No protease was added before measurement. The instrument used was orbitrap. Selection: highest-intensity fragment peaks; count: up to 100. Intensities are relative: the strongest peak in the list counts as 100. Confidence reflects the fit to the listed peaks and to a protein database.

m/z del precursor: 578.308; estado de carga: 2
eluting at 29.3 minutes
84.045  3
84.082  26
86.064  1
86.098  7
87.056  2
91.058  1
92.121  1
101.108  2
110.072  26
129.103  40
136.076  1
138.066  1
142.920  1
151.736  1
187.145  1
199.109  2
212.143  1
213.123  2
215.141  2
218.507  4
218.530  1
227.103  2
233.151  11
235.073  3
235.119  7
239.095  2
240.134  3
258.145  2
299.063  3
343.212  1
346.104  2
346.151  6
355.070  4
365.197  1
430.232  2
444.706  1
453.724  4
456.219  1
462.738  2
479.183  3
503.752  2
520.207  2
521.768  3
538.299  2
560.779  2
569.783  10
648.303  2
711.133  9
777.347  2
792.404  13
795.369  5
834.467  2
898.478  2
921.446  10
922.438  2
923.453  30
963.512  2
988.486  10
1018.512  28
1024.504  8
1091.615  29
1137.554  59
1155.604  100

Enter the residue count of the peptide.
Residues: 9.

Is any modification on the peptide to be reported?
Yes (oxidation on M3).

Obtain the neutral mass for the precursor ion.
Result 1154.601 Da; calc: (m/z − 1.00728) × 2.

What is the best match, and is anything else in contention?
1. KEM[Oxidation]DKFKTL [firm, 99%]

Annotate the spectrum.
233.151 = y2, 898.478 = y7, 258.145 = b2, 520.207 = b4, 648.303 = b5, 795.369 = b6, 923.453 = b7, 1024.504 = b8, 215.141 = y2-H2O, 834.467 = y7-CH4SO, 963.512 = y8-CH4SO, 240.134 = b2-H2O, 777.347 = b6-H2O, 453.724 = b7-NH3++, 503.752 = b8-H2O++, 101.108 = a1, 1155.604 = precursor, 84.045 = imm E-H2O, 84.082 = imm K-NH3, 86.098 = imm L/I